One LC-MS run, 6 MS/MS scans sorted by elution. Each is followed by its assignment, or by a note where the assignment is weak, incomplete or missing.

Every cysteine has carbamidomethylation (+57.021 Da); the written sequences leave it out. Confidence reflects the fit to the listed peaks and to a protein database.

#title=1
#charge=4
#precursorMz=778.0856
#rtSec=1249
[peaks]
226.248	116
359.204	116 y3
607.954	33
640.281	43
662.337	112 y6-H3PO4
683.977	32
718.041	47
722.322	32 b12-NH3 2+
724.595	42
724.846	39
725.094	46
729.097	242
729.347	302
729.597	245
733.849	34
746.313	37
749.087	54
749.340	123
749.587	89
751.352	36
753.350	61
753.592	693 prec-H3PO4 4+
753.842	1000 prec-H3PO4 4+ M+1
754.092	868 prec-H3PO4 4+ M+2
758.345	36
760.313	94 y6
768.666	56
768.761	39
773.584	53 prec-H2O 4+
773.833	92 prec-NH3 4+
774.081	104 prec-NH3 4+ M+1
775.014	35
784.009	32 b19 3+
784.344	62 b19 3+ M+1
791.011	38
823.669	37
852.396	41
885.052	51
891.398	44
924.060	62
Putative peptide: KLTTVHS(ph)DNNNRN(deam)EFSHHHPHS(ph)PSR
Reliability: unlikely, 10%
Lower-ranked matches: KLTTVHS(ph)DNNN(deam)RNEFSHHHPHS(ph)PSR - unlikely, 10%; KLTTVHS(ph)DNN(deam)NRNEFSHHHPHS(ph)PSR - unlikely, 5%; KLTTVHS(ph)DN(deam)NNRNEFSHHHPHS(ph)PSR - unlikely, 5%

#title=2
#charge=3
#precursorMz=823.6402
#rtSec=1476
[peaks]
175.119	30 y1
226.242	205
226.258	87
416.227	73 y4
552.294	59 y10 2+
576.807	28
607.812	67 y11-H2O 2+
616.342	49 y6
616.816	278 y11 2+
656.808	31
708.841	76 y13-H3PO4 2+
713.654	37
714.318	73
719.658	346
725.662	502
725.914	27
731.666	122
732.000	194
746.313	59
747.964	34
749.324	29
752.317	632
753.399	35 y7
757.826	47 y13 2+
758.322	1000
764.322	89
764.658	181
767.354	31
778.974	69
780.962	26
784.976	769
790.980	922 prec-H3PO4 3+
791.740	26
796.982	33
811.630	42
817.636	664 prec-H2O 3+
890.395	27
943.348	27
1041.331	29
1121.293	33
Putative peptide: EGYRS(ph)S(ph)DS(ph)DERGHHSLPGSR
Reliability: possible, 45%
Lower-ranked matches: EGY(ph)RS(ph)SDS(ph)DERGHHSLPGSR - unlikely, 25%; EGY(ph)RSS(ph)DS(ph)DERGHHSLPGSR - unlikely, 10%
The peaks do not settle the modification site.

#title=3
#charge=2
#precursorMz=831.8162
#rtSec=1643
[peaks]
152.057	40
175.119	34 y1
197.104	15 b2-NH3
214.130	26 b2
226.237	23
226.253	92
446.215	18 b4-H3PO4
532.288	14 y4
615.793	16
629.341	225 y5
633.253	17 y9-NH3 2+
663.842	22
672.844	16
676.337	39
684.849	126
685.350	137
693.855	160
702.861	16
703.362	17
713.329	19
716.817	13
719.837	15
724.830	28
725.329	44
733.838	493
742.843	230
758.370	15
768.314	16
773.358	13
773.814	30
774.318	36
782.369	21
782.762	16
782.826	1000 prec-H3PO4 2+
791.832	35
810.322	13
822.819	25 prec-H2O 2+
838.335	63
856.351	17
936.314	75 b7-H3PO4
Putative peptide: GRS(ph)YS(ph)RS(ph)PPPYR
Reliability: possible, 60%

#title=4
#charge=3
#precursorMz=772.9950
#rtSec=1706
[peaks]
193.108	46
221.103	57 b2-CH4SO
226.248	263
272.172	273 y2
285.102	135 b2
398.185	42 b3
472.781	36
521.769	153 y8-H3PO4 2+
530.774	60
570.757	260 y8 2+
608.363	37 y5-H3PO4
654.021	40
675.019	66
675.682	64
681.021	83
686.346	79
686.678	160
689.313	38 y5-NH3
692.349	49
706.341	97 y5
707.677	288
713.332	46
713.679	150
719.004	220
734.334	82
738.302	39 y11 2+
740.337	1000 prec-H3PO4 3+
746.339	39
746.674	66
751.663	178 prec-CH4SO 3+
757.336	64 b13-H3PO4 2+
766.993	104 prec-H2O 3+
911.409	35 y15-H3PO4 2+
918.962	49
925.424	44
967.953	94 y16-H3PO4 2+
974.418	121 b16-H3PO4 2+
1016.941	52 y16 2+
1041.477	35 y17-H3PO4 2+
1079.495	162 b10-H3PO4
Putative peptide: HM(ox)LSQQTPGT(ph)PRT(ph)PRT(ph)PR
Reliability: probable, 85%
Molecular formula: C86H148N31O36P3S
Calculated mass: 2315.9637 Da
Mass error: -0.2 ppm
Matched intensity: 61%
Bonds covered: 6 of 17
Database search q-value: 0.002

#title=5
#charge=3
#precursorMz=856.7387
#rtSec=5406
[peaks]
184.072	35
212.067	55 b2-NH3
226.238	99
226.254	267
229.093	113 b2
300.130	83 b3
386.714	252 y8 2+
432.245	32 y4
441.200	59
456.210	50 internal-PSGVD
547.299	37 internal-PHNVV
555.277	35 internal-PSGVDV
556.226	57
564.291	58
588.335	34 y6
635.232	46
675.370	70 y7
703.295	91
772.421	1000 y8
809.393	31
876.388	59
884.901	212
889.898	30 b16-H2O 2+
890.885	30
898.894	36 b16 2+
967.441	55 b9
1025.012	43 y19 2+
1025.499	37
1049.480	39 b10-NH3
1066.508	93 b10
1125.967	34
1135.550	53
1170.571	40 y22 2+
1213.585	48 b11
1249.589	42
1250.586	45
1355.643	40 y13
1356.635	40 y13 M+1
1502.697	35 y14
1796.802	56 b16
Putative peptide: NNAGYPHNVVFDED(-h2o)EIPSGVDVAK
Reliability: unlikely, 15%
Lower-ranked matches: NNAGYPHNVVFD(-h2o)EDEIPSGVDVAK - unlikely, 15%; NNAGYPHNVVFDE(-h2o)DEIPSGVDVAK - unlikely, 5%; NNAGYPHNVVFDEDE(-h2o)IPSGVDVAK - unlikely, 5%
The peaks do not settle the modification site.

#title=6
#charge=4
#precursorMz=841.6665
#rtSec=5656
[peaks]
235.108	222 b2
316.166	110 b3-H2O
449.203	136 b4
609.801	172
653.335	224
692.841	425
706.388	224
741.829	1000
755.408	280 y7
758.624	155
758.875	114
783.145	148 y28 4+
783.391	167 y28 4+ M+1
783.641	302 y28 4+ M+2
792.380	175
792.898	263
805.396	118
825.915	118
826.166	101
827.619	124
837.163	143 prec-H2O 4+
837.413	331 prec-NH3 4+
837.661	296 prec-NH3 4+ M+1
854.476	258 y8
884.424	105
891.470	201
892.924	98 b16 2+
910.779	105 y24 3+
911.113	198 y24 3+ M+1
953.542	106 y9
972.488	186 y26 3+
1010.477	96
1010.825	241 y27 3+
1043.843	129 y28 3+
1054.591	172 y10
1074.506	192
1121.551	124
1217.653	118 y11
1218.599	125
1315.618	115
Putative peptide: FSVN(deam)GKPIYHFM(ox)GTSTFSQYTVVHDVSVAK
Reliability: likely, 80%

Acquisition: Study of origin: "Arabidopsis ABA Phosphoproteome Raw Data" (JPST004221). Sample source (organism): Arabidopsis thaliana. Phosphopeptides enriched by HAMMOC (hydroxy acid-modified metal oxide chromatography); label-free quantification by data-dependent acquisition on a Q Exactive. Sample details: strain: Col-0; genotype: wild type; material: shoot; treatment: abscisic acid (ABA); dose: 50 µM; time: 90 min; extract: phosphopeptide enrichment (HAMMOC). The digest was prepared with trypsin. Mass spectrometer Q Exactive, fragmentation HCD.